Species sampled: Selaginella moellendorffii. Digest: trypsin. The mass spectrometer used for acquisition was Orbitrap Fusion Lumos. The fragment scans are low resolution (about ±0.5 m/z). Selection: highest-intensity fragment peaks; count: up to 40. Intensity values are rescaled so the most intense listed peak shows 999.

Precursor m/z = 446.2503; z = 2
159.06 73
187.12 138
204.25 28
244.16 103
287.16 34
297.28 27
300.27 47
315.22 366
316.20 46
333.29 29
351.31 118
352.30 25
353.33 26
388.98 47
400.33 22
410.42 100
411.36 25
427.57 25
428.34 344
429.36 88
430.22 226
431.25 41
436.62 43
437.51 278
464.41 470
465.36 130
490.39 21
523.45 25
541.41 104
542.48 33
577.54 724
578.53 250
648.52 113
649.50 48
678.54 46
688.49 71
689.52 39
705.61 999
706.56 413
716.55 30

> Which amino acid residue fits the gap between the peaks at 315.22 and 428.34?
The match is leucine or isoleucine (L/I): gap 113.12, residue mass 113.08.

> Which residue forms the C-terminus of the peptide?
K (lysine).

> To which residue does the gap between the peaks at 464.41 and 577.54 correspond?
The gap amounts to 113.13; the matching residue is leucine or isoleucine (L/I) at residue mass 113.08.

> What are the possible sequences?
{"DAGAIIFGK": 0.99}

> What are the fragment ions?
187.12 = b2, 204.25 = y2, 244.16 = b3, 297.28 = b4-H2O, 315.22 = b4, 333.29 = y3-H2O, 351.31 = y3, 352.30 = y3 13C, 353.33 = y7²⁺, 388.98 = y8²⁺, 400.33 = a5, 410.42 = b5-H2O, 411.36 = b5-H2O 13C, 428.34 = b5, 429.36 = b5 13C, 437.51 = parent-H2O²⁺, 464.41 = y4, 465.36 = y4 13C, 523.45 = b6-H2O, 541.41 = b6, 542.48 = b6 13C, 577.54 = y5, 578.53 = y5 13C, 648.52 = y6, 649.50 = y6 13C, 705.61 = y7, 706.56 = y7 13C

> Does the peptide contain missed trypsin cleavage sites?
No missed sites.